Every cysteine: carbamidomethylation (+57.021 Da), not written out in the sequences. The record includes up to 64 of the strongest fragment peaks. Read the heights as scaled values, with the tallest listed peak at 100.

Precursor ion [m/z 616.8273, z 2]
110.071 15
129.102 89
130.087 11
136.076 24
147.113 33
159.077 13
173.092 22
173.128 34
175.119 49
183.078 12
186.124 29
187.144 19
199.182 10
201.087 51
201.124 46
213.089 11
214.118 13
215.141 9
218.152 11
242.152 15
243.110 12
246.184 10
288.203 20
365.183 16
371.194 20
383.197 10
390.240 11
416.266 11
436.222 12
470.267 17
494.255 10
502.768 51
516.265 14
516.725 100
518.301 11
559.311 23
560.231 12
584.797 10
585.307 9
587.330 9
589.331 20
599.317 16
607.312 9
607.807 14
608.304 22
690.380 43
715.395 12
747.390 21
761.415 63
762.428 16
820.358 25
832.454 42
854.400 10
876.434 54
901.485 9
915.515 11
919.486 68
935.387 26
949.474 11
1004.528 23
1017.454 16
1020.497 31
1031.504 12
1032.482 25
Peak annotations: y1-18 at 129.10, y10 at 919.49, y8 at 761.42, b2 at 201.09, y7 at 690.38, y9 at 832.45, y1 at 147.11, a2 at 173.09, y6 at 589.33, b2-18 at 183.08, y4 at 390.24, y1-17 at 130.09, b4-18 at 383.20
Top hit: EALSAATAQAATK, high, 99%
Calculated monoisotopic mass: 1231.6408 Da | Precursor mass error: -0.6 ppm | Matched intensity: 32% | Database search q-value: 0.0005 | Neutral mass: 1231.640 Da | Residues whose order the peaks leave open: E1-A2, A8-Q9, A10-T12

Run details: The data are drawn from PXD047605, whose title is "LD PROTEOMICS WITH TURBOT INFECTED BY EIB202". The biological material was derived from Scophthalmus maximus. Liver homogenised in sucrose buffer, lipid droplets purified by ultracentrifugation and washing, proteins extracted; 4D label-free LC-MS/MS on Q Exactive HF. The sample: material: liver lipid droplets; time: 48 hours post-injection; treatment: PBS injection (control). The proteins were cleaved with trypsin. Mass spectrometer Q Exactive HF, fragmentation HCD.